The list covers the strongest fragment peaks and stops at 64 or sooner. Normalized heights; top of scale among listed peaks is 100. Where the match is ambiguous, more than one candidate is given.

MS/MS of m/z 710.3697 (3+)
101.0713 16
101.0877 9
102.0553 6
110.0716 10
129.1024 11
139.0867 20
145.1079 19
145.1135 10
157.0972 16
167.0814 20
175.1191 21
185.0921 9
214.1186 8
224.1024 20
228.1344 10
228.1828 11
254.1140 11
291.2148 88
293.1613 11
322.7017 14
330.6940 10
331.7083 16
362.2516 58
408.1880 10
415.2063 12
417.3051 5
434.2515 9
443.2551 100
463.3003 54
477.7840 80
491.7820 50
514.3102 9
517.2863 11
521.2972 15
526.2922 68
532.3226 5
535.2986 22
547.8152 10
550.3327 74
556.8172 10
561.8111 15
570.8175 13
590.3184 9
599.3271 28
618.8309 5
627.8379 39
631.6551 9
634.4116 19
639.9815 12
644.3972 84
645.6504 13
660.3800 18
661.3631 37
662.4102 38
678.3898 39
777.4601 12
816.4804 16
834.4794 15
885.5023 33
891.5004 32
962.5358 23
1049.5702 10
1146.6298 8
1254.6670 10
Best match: (+144.10)-K(+144.10)TGSPGS(+79.97)PSAGGVQSTAK(+144.10)
How sure: 0.99
Modifications: an iTRAQ 4-plex tag on the N-terminus, an iTRAQ 4-plex tag on K1, phosphorylation on S7 and an iTRAQ 4-plex tag on K18; Formula: C78[13C]9H150N24[15N]3O32P; Error: -0.9 ppm; Intensity explained: 72%; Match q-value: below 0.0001; Precursor neutral mass: 2128.087 Da; Order not shown by the fragments: T2-S4, P5-G6
Peak assignments:
Imm-Q	101.0713
internal-GV-CO	129.1024
intact tag	145.1079
internal-GV	157.0972
internal-SP-H2O	167.0814
internal-SP	185.0921
internal-GGV	214.1186
internal-VQ	228.1344
y1	291.2148
b4-H2O++	322.7017
y5-H2O++	330.6940
b4++	331.7083
y2	362.2516
b1	417.3051
b7-H3PO4++	443.2551
y3	463.3003
b8-H3PO4++	491.7820
y4-H2O	532.3226
b9-H3PO4++	535.2986
y4	550.3327
b10-H3PO4++	570.8175
b11-H3PO4++	599.3271
b12-H3PO4++	627.8379
a4	634.4116
b4-H2O	644.3972
y5-H2O	660.3800
y5-NH3	661.3631
b4	662.4102
y5	678.3898
y6	777.4601
b6	816.4804
y7	834.4794
b7-H3PO4	885.5023
y8	891.5004
y9	962.5358
y10	1049.5702
y11	1146.6298
b12-H3PO4	1254.6670

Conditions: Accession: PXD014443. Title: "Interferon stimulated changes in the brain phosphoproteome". Organism(s): Mus musculus. Digestion enzyme: trypsin. Spectra were acquired on Q Exactive.